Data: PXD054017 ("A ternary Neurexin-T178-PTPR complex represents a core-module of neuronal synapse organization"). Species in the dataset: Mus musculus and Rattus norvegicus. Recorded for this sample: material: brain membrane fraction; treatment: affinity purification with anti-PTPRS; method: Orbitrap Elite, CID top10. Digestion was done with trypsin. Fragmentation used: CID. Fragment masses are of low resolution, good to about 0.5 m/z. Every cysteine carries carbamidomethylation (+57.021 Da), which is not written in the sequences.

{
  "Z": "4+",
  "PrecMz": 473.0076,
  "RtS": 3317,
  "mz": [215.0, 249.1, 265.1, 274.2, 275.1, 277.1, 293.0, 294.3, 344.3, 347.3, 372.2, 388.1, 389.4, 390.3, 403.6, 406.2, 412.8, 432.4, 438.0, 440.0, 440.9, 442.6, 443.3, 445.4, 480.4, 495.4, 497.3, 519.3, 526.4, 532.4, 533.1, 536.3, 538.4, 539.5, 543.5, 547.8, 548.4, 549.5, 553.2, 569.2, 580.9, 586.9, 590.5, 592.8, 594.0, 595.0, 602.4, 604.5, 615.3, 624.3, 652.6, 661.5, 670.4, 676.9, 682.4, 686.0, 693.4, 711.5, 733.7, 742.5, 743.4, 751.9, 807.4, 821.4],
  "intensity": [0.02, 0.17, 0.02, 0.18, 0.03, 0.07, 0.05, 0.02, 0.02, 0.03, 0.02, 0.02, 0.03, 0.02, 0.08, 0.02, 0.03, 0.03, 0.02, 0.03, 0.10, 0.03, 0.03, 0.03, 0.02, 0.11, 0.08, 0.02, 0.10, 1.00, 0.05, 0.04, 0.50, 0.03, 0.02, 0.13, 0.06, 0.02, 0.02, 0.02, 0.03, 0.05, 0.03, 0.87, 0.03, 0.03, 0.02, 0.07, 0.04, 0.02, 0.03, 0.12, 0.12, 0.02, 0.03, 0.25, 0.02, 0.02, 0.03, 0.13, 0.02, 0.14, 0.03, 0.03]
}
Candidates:
1. IYEIYLTLHKPEDVR, probability 99%
Precursor mass error: -4.3 ppm
Explained intensity: 64%
Observed mass: 1888.001 Da
Order not shown by the fragments: H9-K10, P11-D13, V14-R15
Ions assigned:
* 274.2 = y2
* 615.3 = y5
* 440.9 = y7++
* 497.3 = y8++
* 547.8 = y9++
* 604.5 = y10++
* 686.0 = y11++
* 538.4 = y13+++
* 592.8 = y14+++
* 277.1 = b2
* 406.2 = b3
* 682.4 = b5
* 532.4 = y13-H2O+++
* 249.1 = a2